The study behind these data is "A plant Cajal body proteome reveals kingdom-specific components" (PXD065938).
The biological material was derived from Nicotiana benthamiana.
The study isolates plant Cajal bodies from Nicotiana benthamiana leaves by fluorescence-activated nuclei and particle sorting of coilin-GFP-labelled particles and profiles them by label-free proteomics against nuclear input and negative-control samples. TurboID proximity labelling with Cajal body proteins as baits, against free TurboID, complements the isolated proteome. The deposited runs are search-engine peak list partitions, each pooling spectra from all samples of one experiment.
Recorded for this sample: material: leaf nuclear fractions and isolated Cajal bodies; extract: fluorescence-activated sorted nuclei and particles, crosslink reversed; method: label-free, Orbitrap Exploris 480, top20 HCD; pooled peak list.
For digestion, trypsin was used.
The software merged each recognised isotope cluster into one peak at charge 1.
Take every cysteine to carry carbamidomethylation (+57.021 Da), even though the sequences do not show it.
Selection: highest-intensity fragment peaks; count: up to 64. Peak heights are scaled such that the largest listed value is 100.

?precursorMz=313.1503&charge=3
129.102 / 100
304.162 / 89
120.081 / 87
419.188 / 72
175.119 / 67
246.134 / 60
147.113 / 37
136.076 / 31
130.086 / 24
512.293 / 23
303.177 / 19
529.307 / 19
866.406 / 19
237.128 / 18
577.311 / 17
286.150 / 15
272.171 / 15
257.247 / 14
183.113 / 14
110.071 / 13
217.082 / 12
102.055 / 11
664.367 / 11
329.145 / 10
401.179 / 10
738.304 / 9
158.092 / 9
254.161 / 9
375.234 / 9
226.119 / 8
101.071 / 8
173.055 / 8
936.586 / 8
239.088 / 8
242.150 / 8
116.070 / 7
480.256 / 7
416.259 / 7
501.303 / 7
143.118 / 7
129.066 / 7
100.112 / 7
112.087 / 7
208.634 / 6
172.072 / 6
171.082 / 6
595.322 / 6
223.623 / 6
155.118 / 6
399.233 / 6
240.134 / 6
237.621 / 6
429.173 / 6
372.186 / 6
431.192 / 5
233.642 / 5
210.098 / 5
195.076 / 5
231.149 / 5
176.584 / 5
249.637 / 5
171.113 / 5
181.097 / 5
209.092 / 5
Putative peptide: AKDGFDER
Confidence in the match: 99%
Precursor mass error: -1.1 ppm | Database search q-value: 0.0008 | Neutral mass: 936.429 Da | Order not fixed by the main ion series: D3-G4
Assigned peaks: {"imm E": 102.055, "imm R-17": 112.087, "imm F": 120.081, "y1-17": 158.092, "y1": 175.119, "b2-17": 183.113, "y3^2": 210.098, "y2-18": 286.150, "y2": 304.162, "b4": 372.186, "y3-18": 401.179, "y3": 419.188, "y6": 738.304, "y7": 866.406}